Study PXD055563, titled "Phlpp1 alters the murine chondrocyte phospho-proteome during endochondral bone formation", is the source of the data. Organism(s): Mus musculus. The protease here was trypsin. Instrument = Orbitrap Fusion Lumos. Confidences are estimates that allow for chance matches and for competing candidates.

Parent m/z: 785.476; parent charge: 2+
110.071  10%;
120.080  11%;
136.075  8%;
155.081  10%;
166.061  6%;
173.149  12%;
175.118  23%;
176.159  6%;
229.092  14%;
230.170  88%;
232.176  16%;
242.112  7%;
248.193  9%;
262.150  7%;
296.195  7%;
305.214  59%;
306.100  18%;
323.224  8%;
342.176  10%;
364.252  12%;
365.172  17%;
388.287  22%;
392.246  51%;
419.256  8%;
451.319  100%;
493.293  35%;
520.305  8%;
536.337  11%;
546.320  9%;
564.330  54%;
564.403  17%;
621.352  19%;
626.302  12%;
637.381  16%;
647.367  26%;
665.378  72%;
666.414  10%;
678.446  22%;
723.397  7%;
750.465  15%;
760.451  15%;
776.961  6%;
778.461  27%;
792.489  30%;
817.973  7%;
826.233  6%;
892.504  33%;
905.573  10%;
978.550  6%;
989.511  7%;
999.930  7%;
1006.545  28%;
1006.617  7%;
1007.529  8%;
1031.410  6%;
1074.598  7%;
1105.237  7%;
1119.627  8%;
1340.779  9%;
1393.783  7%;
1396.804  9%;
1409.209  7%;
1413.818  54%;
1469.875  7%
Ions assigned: 451.319 (y1 +K[TMTpro]), 564.403 (y2 +I), 678.446 (y3 +N), 792.489 (y4 +N), 905.573 (y5 +I), 1006.617 (y6 +T), 392.246 (b1 +[TMTpro]-S), 493.293 (b2 +T), 564.330 (b3 +A), 665.378 (b4 +T), 778.461 (b5 +I), 892.504 (b6 +N), 1006.545 (b7 +N), 1119.627 (b8 +I), 546.320 (b3-H2O), 647.367 (b4-H2O), 760.451 (b5-H2O), 989.511 (b7-NH3), 364.252 (a1), 536.337 (a3), 637.381 (a4), 750.465 (a5), 978.550 (a7), 776.961 (precursor-NH3²⁺), 229.092 (int NN), 342.176 (int INN), 305.214 (tag ion)
ID: [TMTpro]-STATINNIK[TMTpro]
Reliability: very strong, 99%
Close rivals: none found
Elemental formula: C56[13C]14H122N14[15N]4O21
Bonds covered: 8 of 8
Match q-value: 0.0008
Protein: Fibronectin (Fn1, P11276)
Organism: Mus musculus
Precursor neutral mass: 1568.937 Da